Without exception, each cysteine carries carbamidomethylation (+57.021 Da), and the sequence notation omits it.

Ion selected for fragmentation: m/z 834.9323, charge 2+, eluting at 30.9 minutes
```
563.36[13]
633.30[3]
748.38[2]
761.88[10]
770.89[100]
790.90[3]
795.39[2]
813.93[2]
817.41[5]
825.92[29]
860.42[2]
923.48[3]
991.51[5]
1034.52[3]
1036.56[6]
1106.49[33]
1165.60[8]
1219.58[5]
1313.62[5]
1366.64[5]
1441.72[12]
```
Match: ARFEELNMDLFRK
Confidence: 0.99
Modifications: none | Elemental formula: C74H117N21O21S | Intensity explained: 52% | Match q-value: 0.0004 | Residues whose order the peaks leave open: A1-R2, F3-E4, M8-D9
Matched peaks: [(563.36, "y4"), (633.30, "b5"), (761.88, "b12^2"), (790.90, "y12-NH3^2"), (825.92, "prec-H2O^2"), (860.42, "b7"), (923.48, "y7"), (1036.56, "y8"), (1106.49, "b9"), (1165.60, "y9"), (1219.58, "b10"), (1366.64, "b11"), (1441.72, "y11")]

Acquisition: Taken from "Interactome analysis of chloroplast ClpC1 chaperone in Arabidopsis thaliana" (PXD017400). Sample origin: Arabidopsis thaliana. Experimental condition: material: rosette leaf, StrepTactin affinity eluate. Proteins were subjected to digestion with trypsin. Tandem mass spectra were obtained on Q Exactive.